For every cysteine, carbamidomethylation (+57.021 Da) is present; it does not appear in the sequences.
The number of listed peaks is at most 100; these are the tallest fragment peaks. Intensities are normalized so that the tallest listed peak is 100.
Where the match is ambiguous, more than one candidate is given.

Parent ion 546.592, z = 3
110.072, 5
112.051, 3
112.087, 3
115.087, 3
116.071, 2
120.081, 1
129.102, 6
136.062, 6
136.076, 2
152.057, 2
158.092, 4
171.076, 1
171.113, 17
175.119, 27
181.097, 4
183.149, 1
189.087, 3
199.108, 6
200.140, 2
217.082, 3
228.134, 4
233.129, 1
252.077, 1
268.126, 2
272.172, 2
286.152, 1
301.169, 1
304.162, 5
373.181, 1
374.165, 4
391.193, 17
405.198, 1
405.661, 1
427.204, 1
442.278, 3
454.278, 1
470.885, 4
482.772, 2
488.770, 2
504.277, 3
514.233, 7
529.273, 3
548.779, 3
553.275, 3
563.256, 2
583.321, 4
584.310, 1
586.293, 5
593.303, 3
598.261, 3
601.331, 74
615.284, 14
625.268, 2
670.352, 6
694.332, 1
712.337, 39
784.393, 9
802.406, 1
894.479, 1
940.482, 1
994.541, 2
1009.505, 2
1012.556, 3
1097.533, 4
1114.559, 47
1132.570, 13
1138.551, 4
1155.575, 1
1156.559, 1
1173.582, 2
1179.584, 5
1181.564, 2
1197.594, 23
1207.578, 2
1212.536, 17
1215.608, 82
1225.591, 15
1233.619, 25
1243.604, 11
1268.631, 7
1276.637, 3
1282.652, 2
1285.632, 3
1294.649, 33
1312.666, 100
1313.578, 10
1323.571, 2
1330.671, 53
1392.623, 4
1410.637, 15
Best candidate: GGIPTSSRNS[Phospho]PISER - fairly high / GGIPTSS[Phospho]RNSPISER - very low
Explained intensity: 60%
Cleavages seen: 9 of 14
Protein's organism: Exaiptasia diaphana
Measured neutral mass: 1636.754 Da
Order not shown by the fragments: G1-I3, S7-S10
Fragment matches under the best match:
1312.666	y12-H3PO4
1215.608	y11-H3PO4
601.331	y5
1114.559	y10-H3PO4
175.119	y1
1212.536	y10
391.193	y3
171.113	internal GI
1410.637	y12
615.284	b12-H2O^2
1313.578	y11
784.393	y7-H3PO4
199.108	internal PT
670.352	y6-H3PO4
304.162	y2
374.165	y3-NH3
158.092	y1-NH3
470.885	y12^3
1392.623	y12-H2O
228.134	b3
583.321	y5-H2O
181.097	internal PT-H2O
504.277	y4
598.261	y10-NH3^2
217.082	internal SE
112.087	imm. R-NH3
189.087	internal TS
529.273	internal PTSSR
200.140	a3
563.256	y9^2
584.310	y5-NH3
286.152	y2-H2O
301.169	y5^2
171.076	internal TS-H2O
373.181	y3-H2O

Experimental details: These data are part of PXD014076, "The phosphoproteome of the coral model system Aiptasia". The sample analysed here came from Exaiptasia diaphana. Urea lysis, FASP trypsin/Lys-C digestion, high pH reversed-phase fractionation, TiO2 phosphopeptide enrichment, nanoLC on C18 with Q Exactive HF (DDA) or Orbitrap Fusion Lumos (DIA). Experimental condition: material: whole anemones; extract: TiO2 phosphopeptide enrichment after high pH fractionation. Enzymatic digestion was performed using trypsin. The peak lists were processed by MaxQuant, which moves fragments of known charge to their 1+ m/z.